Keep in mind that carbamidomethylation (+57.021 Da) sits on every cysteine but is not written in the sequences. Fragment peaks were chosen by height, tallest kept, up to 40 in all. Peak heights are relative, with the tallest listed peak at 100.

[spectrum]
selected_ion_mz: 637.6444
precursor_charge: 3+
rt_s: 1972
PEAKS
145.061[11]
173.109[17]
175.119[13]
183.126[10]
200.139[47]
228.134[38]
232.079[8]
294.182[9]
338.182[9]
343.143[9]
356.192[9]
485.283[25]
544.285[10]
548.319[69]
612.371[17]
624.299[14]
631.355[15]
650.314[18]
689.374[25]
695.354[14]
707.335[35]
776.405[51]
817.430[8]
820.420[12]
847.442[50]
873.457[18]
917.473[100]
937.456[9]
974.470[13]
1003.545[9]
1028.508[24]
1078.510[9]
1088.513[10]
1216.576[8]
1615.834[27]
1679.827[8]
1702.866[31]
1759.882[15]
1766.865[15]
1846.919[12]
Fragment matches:
175.119 y1 +R
338.182 y2 +Y
548.319 y4 +PL
695.354 y5 +M[Oxidation]
937.456 y8 +GGQ
1679.827 y15
1766.865 y16 +S
145.061 b2 +SG
544.285 b6
974.470 b10
1088.513 b12 +GG
1216.576 b13 +Q
631.355 y5-CH4SO
873.457 y8-CH4SO
1615.834 y15-CH4SO
1702.866 y16-CH4SO
1759.882 y17-CH4SO
Proposed sequence: SGSGVRPGFEGGQM[Oxidation]PLYR 0.99
Mods: oxidation on M14
Precursor mass error: +0.5 ppm
Share of listed intensity explained: 35%
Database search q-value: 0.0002
Measured neutral mass: 1909.911 Da
Residues the ladder does not order: S1-G2, G4-R6, P7-E10, P15-L16

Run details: The study examines the role of acylamino acid-releasing enzymes (AARE), proteases acting on oxidized proteins, in plant ageing in the moss Physcomitrella and in Arabidopsis. Proteomics here covers immunoprecipitations of Citrine-tagged PpAARE isoforms from Physcomitrella protonema to identify the tagged protein and its interaction partners, including other AARE isoforms. Experimental condition: organism: Physcomitrella patens. The proteins underwent trypsin digestion. Spectra were acquired on Q Exactive.